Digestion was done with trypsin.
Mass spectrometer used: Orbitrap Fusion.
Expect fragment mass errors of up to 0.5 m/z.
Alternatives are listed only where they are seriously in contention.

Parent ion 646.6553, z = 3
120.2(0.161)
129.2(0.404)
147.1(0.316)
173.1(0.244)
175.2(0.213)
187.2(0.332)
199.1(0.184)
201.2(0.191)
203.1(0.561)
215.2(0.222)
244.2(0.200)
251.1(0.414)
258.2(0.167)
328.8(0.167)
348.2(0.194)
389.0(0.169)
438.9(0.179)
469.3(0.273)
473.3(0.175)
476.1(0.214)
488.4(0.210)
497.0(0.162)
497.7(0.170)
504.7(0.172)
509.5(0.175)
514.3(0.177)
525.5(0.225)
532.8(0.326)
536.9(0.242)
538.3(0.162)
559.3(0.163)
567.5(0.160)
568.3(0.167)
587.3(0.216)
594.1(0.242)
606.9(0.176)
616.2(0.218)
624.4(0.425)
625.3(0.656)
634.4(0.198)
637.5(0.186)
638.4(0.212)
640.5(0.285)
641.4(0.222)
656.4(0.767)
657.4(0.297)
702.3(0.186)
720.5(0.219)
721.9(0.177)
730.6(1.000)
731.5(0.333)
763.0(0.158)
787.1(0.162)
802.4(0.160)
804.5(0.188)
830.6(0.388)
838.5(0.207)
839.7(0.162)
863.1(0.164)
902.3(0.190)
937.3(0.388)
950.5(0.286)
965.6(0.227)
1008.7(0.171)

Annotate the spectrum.
656.4 is y6; 937.3 is b8; 657.4 is y6 13C; 469.3 is b8++; 536.9 is y10++; 175.2 is y1; 638.4 is y6-H2O; 488.4 is y4; 902.3 is y8; 568.3 is b10++; 559.3 is y5 or b5; 120.2 is imm. F

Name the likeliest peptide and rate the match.
- ASRFPFC(cam)AVVM(ox)PAANQR: 99%

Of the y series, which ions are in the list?
y1, y4, y6, y8 and y10.

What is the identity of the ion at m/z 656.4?
Ion y6 is the peak at m/z 656.4: the last 6 residues (PAANQR), charge 1+.

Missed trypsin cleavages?
1, on the C-terminal side of R3.

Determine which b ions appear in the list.
b8 and b10.